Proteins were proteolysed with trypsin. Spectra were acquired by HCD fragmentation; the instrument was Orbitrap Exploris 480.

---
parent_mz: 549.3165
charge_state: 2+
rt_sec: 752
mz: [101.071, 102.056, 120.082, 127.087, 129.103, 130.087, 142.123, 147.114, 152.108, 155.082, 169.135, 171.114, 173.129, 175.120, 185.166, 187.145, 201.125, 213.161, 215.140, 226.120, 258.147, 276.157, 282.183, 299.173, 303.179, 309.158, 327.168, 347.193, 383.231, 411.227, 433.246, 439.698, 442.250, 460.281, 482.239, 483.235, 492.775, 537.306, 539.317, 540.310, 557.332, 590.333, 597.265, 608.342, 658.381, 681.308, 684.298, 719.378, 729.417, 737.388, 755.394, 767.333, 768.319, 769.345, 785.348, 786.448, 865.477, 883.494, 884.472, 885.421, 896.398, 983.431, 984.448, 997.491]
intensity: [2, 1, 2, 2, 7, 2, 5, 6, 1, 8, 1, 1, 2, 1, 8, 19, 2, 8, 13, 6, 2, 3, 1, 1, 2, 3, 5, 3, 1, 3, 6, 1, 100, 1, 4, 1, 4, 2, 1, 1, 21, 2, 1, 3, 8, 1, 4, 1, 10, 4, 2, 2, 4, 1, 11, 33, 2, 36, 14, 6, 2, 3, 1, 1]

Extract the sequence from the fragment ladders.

The precursor, m/z 549.3165 with charge state 2+, has neutral mass 1096.618 Da.

y-ion series, C-terminus onward, starting at 19.018 (water plus a proton):
y1 147.114: +128.096 = K
y2 276.157: +129.043 = E
y3 347.193: +71.036 = A
y4 460.281: +113.088 = L/I
y5 557.332: +97.051 = P
y6 658.381: +101.049 = T
y7 729.417: +71.036 = A
y9 883.494: +154.077 = tentatively G + P, order unknown
Delta (MH+ - last y): 214.13 = tentatively L/I + T, order unknown

So far the sequence reads [214.13][154.077]ATPLAEK, with masses in place of the unread parts. L stands for leucine or isoleucine, which have the same mass.

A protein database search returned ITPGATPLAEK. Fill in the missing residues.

Gap 214.13 -> IT (214.132)
Gap 154.077 -> PG (154.074)
Peptide mass: 1096.613 Da (calculated).

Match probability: 99%
What each peak is:
147.114 → y1
276.157 → y2
347.193 → y3
460.281 → y4
557.332 → y5
658.381 → y6
729.417 → y7
883.494 → y9
442.250 → y9²⁺
492.775 → y10²⁺
215.140 → b2
129.103 → y1-H2O
130.087 → y1-NH3
258.147 → y2-H2O
539.317 → y5-H2O
865.477 → y9-H2O
433.246 → y9-H2O²⁺
187.145 → a2
540.310 → precursor-H2O²⁺
127.087 → PG-CO internal
155.082 → PG internal
226.120 → PGA internal
282.183 → PLA internal
327.168 → TPGA internal
383.231 → ATPL internal
411.227 → PLAE internal
537.306 → PGATPL internal
102.056 → Imm-E
Likely interfering peptide: VLVTSDGSYR [z=2] - y1 175.120, b2 213.161, y4 482.239, y5 597.265, y6 684.298, y7 785.348